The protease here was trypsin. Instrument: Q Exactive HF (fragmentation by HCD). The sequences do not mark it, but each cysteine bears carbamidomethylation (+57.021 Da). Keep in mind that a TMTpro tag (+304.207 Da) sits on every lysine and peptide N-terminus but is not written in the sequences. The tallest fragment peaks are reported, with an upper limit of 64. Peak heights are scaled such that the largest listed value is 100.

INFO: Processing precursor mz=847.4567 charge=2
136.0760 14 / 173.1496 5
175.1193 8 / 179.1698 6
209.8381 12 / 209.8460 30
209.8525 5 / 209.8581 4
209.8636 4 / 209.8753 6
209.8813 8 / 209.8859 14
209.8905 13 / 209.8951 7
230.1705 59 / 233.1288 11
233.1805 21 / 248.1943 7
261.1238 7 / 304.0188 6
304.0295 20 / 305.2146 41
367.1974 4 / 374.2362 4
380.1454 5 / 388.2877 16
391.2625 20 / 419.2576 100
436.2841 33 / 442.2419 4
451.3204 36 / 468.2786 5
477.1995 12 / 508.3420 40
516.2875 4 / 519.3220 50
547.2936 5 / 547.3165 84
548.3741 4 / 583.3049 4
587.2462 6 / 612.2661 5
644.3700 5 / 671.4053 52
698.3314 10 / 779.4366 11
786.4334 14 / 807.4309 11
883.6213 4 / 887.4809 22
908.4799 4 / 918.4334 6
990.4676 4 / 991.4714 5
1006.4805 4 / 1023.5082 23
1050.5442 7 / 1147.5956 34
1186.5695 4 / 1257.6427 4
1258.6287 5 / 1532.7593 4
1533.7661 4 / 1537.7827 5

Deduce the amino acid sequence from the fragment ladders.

Taking the precursor at m/z 847.4567 with its charge of 2+, we get a neutral mass of 1692.899 Da.

y ions read from the C-terminal end; the starting point is water plus a proton (19.018):
y1 451.3204: +432.3026 = K(+304.21)
y2 508.3420: +57.0216 = G
y3 671.4053: +163.0633 = Y
y4 786.4334: +115.0281 = D
y5 887.4809: +101.0475 = T
y6 1050.5442: +163.0633 = Y
y7 1147.5956: +97.0514 = P
Difference between MH+ and the last y ion: 546.31 = a mass that would fit N + Q, after taking off the terminal +304.21

Beginning at a proton (1.007), read the b ions from the N-terminus:
b1 419.2576: +418.2503 = N with the terminal +304.21
b2 547.3165: +128.0589 = Q
b3 644.3700: +97.0535 = P
b4 807.4309: +163.0609 = Y
b5 908.4799: +101.0490 = T
b6 1023.5082: +115.0283 = D
b7 1186.5695: +163.0613 = Y
Spacing between the final b ion and MH+ minus water: 489.33 = a mass that would fit G + K(+304.21)

The peptide in the match is NQPYTDYGK, at 1692.897 Da by calculation.

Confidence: firm, 99%
Matched peaks:
136.0760: Imm-Y
233.1288: int(PY-CO)
261.1238: int(PY)
305.2146: tag ion
380.1454: int(YTD)
391.2625: a1
419.2576: b1
451.3204: y1
477.1995: int(PYTD)
508.3420: y2
519.3220: a2
547.3165: b2
644.3700: b3
671.4053: y3
779.4366: a4
786.4334: y4
807.4309: b4
887.4809: y5
908.4799: b5
1006.4805: b6-NH3
1023.5082: b6
1050.5442: y6
1147.5956: y7
1186.5695: b7
1257.6427: y8-H2O
1258.6287: y8-NH3